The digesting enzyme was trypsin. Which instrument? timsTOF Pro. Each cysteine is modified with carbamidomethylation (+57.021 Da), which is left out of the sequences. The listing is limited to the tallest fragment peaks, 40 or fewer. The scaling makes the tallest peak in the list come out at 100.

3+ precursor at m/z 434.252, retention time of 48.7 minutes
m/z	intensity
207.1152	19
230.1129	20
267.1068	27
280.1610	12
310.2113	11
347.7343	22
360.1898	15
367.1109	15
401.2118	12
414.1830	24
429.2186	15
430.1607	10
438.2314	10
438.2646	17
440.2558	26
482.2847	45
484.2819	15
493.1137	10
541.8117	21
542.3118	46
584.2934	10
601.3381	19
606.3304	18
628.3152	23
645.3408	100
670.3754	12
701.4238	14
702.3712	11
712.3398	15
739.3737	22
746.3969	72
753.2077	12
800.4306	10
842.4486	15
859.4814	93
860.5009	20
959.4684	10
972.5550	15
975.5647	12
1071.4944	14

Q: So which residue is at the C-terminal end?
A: R, that is, arginine.

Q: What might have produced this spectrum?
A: VTQIITYHLGR - almost certain

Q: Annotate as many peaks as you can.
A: 645.3408 is y5; 859.4814 is y7; 746.3969 is y6; 482.2847 is y4; 628.3152 is y5-NH3; 541.8117 is y9-H2O 2+; 230.1129 is int. TQ; 601.3381 is y10 2+; 972.5550 is y8; 842.4486 is y7-NH3

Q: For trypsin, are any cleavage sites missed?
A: Missed sites: 0.

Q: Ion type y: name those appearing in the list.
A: y4, y5, y6, y7, y8 and y10.

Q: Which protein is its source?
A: Urease accessory protein UreH-like transmembrane domain-containing protein (SAMN05444388_105286, A0A1M5PB55), residues 38 to 48; it is shared, with other genes numbering 1.